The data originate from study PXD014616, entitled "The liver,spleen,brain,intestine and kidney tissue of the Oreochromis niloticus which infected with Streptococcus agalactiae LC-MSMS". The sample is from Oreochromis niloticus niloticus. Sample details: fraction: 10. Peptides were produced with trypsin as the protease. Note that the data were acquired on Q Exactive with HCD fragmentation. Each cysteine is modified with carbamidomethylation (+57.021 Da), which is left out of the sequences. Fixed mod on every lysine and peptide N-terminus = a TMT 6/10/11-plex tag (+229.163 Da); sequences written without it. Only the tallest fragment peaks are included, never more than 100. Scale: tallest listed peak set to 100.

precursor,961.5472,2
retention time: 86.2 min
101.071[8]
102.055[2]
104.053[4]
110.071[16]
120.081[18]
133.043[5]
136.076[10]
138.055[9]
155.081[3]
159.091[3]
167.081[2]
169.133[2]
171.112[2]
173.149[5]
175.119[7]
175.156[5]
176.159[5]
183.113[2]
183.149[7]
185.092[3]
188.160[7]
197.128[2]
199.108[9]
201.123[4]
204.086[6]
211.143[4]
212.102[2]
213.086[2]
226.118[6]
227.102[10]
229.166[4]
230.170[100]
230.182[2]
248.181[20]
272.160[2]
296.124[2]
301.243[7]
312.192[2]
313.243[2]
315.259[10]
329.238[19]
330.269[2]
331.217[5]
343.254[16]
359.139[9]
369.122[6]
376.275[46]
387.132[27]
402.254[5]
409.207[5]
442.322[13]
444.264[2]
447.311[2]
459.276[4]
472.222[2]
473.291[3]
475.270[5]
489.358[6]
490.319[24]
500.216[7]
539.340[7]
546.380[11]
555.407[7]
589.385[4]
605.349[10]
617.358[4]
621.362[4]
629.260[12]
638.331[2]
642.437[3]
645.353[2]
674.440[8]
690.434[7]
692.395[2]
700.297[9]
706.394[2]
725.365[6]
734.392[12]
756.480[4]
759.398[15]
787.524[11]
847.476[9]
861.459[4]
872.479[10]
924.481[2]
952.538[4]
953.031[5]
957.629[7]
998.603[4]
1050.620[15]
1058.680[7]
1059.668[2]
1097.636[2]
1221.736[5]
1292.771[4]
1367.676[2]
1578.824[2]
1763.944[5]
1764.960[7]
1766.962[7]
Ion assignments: 376.275: y1 | 490.319: y2 | 621.362: y3 | 692.395: y4 | 924.481: y6 | 1367.676: y10 | 329.238: b1 | 442.322: b2 | 555.407: b3 | 642.437: b4 | 756.480: b5 | 998.603: b7 | 473.291: y2-NH3 | 301.243: a1 | 952.538: parent-H2O++ | 953.031: parent-NH3++ | 102.055: imm(E) | 104.053: imm(M) | 230.170: whole tag
ID: VILSNLETMAMNK (very strong, 99%)
PTMs: only the fixed ones | Calculated mass: 1921.0782 Da | Mass error: +0.8 ppm | Share of listed intensity explained: 33% | Cleavages seen: 10 of 12 | Species: Oreochromis niloticus | Residues whose order the peaks leave open: L6-E7, T8-M9